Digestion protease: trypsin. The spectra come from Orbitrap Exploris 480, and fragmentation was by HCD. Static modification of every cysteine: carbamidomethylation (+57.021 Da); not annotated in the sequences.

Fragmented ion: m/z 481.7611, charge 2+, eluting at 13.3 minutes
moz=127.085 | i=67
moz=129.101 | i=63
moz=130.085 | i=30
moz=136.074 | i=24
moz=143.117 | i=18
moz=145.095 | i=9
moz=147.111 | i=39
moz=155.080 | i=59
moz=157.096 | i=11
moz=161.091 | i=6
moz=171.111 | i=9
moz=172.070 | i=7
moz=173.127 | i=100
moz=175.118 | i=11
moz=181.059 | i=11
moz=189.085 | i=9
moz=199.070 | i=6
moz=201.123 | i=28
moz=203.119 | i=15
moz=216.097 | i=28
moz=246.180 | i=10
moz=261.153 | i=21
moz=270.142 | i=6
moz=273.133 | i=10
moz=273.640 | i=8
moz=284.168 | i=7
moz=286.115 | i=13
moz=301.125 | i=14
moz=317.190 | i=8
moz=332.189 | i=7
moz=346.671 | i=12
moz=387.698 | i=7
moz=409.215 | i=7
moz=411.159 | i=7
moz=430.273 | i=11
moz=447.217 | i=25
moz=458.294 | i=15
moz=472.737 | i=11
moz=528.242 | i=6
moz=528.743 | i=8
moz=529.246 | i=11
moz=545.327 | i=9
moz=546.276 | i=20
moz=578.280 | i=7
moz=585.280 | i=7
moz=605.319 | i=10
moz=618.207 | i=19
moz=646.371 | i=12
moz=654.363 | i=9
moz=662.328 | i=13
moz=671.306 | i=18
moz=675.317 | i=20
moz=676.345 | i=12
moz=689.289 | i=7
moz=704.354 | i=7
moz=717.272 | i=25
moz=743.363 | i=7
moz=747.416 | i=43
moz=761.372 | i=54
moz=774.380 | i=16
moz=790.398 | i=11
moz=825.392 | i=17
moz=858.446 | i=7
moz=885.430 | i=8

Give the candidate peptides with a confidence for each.
SQTTSPTLK
Est. probability: 0.99

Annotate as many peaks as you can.
y1-H2O 129.101, y7 747.416, y1 147.111, y1-NH3 130.085, b2 216.097, y4 458.294, y6 646.371, y5 545.327, y8-NH3 858.446, b2-NH3 199.070

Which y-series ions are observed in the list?
y1, y4, y5, y6 and y7.